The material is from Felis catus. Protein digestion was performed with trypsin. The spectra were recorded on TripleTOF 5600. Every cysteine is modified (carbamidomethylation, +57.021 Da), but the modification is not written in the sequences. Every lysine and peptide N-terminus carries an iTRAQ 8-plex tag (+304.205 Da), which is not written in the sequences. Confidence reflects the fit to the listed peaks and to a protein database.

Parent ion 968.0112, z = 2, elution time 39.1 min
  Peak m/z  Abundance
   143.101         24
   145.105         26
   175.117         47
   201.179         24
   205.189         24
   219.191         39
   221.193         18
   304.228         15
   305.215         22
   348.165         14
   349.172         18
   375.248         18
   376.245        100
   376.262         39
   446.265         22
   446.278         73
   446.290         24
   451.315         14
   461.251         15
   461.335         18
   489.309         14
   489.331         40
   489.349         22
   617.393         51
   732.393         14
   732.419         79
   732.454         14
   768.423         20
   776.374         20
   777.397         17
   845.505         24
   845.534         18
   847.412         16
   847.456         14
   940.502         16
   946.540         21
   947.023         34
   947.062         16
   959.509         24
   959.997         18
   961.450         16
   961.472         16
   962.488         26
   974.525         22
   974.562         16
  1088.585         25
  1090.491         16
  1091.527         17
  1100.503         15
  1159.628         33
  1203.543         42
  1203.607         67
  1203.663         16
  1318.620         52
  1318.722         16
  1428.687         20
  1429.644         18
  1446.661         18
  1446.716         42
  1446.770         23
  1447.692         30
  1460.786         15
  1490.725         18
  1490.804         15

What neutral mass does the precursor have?
A neutral mass of 1934.008 Da follows from (m/z − 1.00728) × 2.

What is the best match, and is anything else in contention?
ALQDLENAASGDATVR
Confidence in the match: confident

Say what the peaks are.
b_1: 376.245
b_4: 732.419
y_4: 446.278
y_12: 1203.607
y_13: 1318.620
b_3: 617.393
y_1: 175.117
b_2: 489.331
b_8: 1159.628
b_7: 1088.585
b_5: 845.505
precursor-NH3^2: 959.509
cleaved tag: 305.215
y_14-H2O: 1428.687
a_2: 461.335
y_14-NH3: 1429.644
y_14: 1446.661
y_9: 847.412
y_10: 961.472
b_6: 974.562
y_11: 1090.491

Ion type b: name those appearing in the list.
b1, b2, b3, b4, b5, b6, b7 and b8.

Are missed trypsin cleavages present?
Count: 0.